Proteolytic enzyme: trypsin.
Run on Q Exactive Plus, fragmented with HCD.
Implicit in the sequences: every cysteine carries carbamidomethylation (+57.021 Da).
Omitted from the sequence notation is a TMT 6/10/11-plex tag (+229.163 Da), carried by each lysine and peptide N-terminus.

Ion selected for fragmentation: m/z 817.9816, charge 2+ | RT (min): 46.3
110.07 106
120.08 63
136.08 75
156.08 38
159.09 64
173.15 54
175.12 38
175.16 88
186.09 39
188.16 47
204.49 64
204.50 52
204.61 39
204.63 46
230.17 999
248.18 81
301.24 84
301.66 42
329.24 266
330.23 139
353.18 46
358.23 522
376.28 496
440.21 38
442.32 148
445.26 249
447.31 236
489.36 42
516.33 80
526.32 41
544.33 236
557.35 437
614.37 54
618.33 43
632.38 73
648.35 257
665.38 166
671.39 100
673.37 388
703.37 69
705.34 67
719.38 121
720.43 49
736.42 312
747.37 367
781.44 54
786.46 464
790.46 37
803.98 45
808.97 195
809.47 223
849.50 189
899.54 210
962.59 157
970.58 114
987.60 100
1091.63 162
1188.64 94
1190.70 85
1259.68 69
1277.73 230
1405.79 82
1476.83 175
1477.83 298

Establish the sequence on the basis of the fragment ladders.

Neutral precursor mass: 1633.949 Da, from m/z 817.9816 at charge 2+.

y series, C-terminal end first, starting from the mass of water plus a proton (19.018):
y1 376.28: +357.26 = K(+229.16)
y2 447.31: +71.03 = A
y 665.38: +218.07 = a gap (could be A + M(+15.99), or M + S, in either order)
y 736.42: +71.04 = A
y 849.50: +113.08 = L/I
y 962.59: +113.09 = L/I
y 1091.63: +129.04 = E
y 1190.70: +99.07 = V
y 1277.73: +87.03 = S
Step from the last y ion to MH+: 357.23 = Q with the terminal +229.16

The b series goes from the N-terminus, and its starting value is a proton (1.007):
b1 358.23: +357.22 = Q with the terminal +229.16
b2 445.26: +87.03 = S
b3 544.33: +99.07 = V
b4 673.37: +129.04 = E
b5 786.46: +113.09 = L/I
b6 899.54: +113.08 = L/I
b7 970.58: +71.04 = A
b 1188.64: +218.06 = a gap (could be A + M(+15.99), or M + S, in either order)
b 1259.68: +71.04 = A
From the final b ion to the full peptide (MH+, water subtracted): 357.27 = K(+229.16)

From these steps alone: QSVELLA[218.06 Da]AK. L = Leu or Ile.

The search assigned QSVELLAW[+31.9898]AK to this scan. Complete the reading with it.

- W[+31.9898]: calculated 218.069, observed 218.06
Total: 1633.945 Da calculated, 1633.949 Da from the precursor.

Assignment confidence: 0.90
Annotated peaks: 230.17 = intact tag, 358.23 = b1, 376.28 = y1, 786.46 = b5, 673.37 = b4, 736.42 = y4, 648.35 = y3-NH3, 445.26 = b2, 447.31 = y2, 544.33 = b3, 1277.73 = y9, 809.47 = precursor-NH3 2+, 899.54 = b6, 808.97 = precursor-H2O 2+, 849.50 = y5, 665.38 = y3, 1091.63 = y7, 962.59 = y6, 330.23 = a1, 970.58 = b7, 1188.64 = b8, 1190.70 = y8, 516.33 = a3, 1259.68 = b9, 159.09 = Imm-W, 526.32 = b3-H2O